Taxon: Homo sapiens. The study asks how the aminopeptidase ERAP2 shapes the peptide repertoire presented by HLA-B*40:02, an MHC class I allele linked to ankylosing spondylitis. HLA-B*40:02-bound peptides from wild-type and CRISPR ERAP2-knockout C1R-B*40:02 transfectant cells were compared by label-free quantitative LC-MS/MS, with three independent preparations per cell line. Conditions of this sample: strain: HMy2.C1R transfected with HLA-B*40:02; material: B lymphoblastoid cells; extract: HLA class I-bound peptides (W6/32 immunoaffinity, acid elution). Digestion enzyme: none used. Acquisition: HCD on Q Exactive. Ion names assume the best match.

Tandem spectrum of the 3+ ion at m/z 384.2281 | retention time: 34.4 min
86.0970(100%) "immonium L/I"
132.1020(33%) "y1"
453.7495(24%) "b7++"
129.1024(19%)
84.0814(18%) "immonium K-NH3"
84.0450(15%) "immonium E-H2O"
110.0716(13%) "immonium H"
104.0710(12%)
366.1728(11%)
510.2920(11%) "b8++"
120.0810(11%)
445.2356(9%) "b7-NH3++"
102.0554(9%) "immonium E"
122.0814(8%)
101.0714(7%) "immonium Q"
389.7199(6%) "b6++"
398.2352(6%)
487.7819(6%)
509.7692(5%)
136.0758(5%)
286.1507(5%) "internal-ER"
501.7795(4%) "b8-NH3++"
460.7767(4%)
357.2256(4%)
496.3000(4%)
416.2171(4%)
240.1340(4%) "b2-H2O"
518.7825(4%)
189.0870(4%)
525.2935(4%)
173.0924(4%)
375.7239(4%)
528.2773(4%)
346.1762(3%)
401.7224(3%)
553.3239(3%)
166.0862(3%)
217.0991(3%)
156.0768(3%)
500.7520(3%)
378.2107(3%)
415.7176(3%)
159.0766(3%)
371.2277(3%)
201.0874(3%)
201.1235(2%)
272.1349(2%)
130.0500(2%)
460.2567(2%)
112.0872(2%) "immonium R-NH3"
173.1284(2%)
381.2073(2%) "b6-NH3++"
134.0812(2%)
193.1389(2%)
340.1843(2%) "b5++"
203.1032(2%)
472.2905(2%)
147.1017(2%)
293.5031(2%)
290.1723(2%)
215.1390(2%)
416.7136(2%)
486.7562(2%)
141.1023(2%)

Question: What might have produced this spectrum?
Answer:
1) KERHQVQLL (very strong)

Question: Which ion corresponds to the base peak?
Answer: m/z 86.0970, ion immonium L/I, the immonium ion of leucine or isoleucine.

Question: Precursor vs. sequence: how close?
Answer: Using the theoretical m/z of 384.2279, one obtains an error of +0.5 ppm.

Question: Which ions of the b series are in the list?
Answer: b5, b6, b7 and b8.

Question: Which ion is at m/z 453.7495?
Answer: The peak at m/z 453.7495 is assigned to b7++, which represents the first 7 residues (KERHQVQ), charge 2+.